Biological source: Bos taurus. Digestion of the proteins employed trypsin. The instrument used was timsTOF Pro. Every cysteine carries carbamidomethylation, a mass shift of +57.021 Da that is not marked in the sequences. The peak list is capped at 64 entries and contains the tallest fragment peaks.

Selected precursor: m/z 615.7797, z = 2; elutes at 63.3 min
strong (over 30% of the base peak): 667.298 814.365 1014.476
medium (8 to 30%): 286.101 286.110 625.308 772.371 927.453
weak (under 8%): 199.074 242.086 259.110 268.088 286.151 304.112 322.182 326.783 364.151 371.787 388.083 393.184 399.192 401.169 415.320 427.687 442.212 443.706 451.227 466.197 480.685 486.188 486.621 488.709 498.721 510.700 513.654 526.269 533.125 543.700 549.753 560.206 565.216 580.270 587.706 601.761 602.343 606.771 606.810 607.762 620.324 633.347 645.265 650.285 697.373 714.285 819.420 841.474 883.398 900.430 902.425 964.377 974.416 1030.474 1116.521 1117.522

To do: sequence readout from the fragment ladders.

The 2+ precursor at m/z 615.7797 corresponds to a neutral mass of 1229.545 Da.

y series (read from the C-terminus; start 19.018, water plus a proton):
y2 322.182: +303.164 = a gap that could be F + R
y3 451.227: +129.045 = E
y4 580.270: +129.043 = E
y5 667.298: +87.028 = S
y6 814.365: +147.067 = F
y7 927.453: +113.088 = L/I
y8 1014.476: +87.023 = S
Final y -> MH+: 216.08 = a gap that could be D + T, or E + S

So far the sequence reads (216.08 Da)SLFSEE(303.164 Da), with masses in place of the unread parts. Any L could be I.

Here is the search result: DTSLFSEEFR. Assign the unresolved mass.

- DT: calculated 216.075, observed 216.08
- FR: calculated 303.170, observed 303.164
Its calculated mass is 1229.556 Da, and the precursor gives 1229.545.

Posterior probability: 99%
Ions assigned: {"b3-H2O": 286.101, "b3": 304.112, "y2": 322.182, "b4-H2O": 399.192, "y3": 451.227, "y9-NH3++": 549.753, "y4": 580.270, "precursor-H2O++": 606.771, "y5": 667.298, "y6": 814.365, "y7": 927.453, "y8": 1014.476}